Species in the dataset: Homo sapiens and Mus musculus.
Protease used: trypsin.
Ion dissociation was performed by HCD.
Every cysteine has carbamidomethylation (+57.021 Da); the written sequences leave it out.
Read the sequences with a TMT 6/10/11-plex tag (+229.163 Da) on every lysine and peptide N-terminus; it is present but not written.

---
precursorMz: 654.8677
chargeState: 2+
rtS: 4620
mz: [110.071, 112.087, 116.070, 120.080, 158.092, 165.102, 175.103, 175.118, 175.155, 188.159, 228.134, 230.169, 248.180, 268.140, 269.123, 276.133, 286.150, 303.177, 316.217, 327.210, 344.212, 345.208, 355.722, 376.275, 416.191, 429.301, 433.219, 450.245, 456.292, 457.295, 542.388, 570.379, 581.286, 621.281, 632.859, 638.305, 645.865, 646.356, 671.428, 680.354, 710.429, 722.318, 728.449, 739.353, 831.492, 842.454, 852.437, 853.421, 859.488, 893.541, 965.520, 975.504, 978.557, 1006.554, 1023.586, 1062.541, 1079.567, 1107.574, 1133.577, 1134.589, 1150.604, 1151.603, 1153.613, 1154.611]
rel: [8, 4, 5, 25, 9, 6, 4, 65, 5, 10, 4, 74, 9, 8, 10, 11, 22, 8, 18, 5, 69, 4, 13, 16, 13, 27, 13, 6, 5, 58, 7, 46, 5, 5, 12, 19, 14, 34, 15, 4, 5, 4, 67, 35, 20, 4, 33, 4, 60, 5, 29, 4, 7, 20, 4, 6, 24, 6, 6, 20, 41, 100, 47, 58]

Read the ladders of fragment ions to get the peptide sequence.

The precursor m/z of 654.8677 at charge 2+ translates to a neutral mass of 1307.721 Da.

The y series is read from the C-terminus and starts from water plus a proton (19.018):
y1 175.118: +156.100 = R
y2 303.177: +128.059 = Q
y3 450.245: +147.068 = F
y4 581.286: +131.041 = M
y5 638.305: +57.019 = G
y6 739.353: +101.048 = T
y7 852.437: +113.084 = L/I
y8 965.520: +113.083 = L/I
The gap from the last y ion to the whole peptide (MH+) is 343.21, which corresponds to N with the terminal +229.16

The b series is read from the N-terminus and starts from a proton (1.007):
b1 344.212: +343.205 = N with the terminal +229.16
b2 457.295: +113.083 = L/I
b3 570.379: +113.084 = L/I
b4 671.428: +101.049 = T
b5 728.449: +57.021 = G
b6 859.488: +131.039 = M
b7 1006.554: +147.066 = F
Taking water and the last b ion from MH+ leaves 284.16 = a gap, perhaps Q + R

The matching peptide is NLITGMFQR; 1307.722 Da is its calculated mass. Note that the steps do not separate L from I.

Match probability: 0.99
Peak annotations: y1 +R (175.118), y2 +Q (303.177), y3 +F (450.245), y4 +M (581.286), y5 +G (638.305), y6 +T (739.353), y7 +I (852.437), y8 +L (965.520), b1 +N (344.212), b2 +L (457.295), b3 +I (570.379), b4 +T (671.428), b5 +G (728.449), b6 +M (859.488), b7 +F (1006.554), y1-NH3 (158.092), y2-NH3 (286.150), y3-NH3 (433.219), y5-NH3 (621.281), b6-NH3 (842.454), a1 (316.217), a2 (429.301), a3 (542.388), a6 (831.492), a7 (978.557), parent-H2O 2+ (645.865), parent-NH3 2+ (646.356), int. FQ (276.133), imm. R-NH3 (112.087), imm. F (120.080), cleaved tag (230.169)